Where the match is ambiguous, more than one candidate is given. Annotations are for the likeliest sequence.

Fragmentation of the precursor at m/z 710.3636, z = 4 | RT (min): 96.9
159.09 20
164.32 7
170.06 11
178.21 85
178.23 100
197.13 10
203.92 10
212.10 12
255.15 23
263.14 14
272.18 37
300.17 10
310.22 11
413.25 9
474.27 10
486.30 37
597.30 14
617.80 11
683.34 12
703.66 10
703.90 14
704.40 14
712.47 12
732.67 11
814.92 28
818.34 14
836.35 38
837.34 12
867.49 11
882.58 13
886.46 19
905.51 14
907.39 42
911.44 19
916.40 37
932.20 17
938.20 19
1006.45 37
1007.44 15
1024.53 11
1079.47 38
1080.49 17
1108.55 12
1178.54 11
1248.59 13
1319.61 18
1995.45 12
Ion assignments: y7+ (836.35), y8+ +A (907.39), y9+ +V (1006.45), y10+ +K[GG] (1248.59), y11+ +A (1319.61), y14++ +PVL (814.92), b2+ +WL (300.17), y7-H2O+ (818.34), b10-NH3++ (597.30), a2+ (272.18), W immonium (159.09)
Rank 1: WLDLKDNPLDPVLAK[GG]VAGDC[Carbamidomethyl]LDEK [90%]
Chemical formula: C125H200N32O41S
Error: -0.6 ppm
Protein's organism: Homo sapiens
Precursor neutral mass: 2837.425 Da
Residues the ladder does not order: W1-L2, D3-D10, P11-L13, G18-K24

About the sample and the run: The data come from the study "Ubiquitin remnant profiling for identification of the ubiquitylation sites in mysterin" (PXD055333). In terms of species, the sample is from Homo sapiens. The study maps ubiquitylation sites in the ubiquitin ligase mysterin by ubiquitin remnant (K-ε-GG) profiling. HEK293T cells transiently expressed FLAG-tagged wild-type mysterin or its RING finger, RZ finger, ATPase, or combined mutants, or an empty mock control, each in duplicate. Sample conditions: strain: HEK293T; material: cells; genotype: mysterin RING finger and RZ finger mutant (H4014N/H4509A) overexpression; extract: K-ε-GG ubiquitin remnant peptide enrichment. Cleavage enzyme: trypsin. Note that the data were acquired on Orbitrap Fusion Lumos with HCD fragmentation.